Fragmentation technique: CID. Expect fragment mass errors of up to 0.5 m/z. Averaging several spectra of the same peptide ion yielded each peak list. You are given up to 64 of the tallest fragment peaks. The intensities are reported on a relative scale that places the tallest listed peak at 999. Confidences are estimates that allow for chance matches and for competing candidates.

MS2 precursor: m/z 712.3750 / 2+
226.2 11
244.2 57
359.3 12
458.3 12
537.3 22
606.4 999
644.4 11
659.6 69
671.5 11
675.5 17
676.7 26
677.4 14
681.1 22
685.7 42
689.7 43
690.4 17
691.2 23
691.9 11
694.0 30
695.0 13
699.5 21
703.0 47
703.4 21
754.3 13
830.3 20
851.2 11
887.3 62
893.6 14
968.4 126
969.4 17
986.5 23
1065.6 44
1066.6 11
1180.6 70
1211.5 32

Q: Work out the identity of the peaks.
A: 244.2 (y2), 458.3 (y4), 644.4 (y6), 887.3 (y9), 986.5 (y10), 1211.5 (y12), 606.4 (y12(2+)), 537.3 (b5), 1065.6 (b11), 1180.6 (b12), 968.4 (y10-18), 703.4 (prec-18(2+)), 1066.6 (b11 13C)

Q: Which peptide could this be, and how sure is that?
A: IVPQVGGEADVDPK
Match probability: 0.99

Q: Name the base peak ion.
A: The annotation at m/z 606.4 is y12(2+), which stands for the last 12 residues (PQVGGEADVDPK), charge 2+.

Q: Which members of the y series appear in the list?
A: y2, y4, y6, y9, y10 and y12.

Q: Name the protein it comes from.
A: Cullin-1 (cul1, O13790), residues 348 to 361.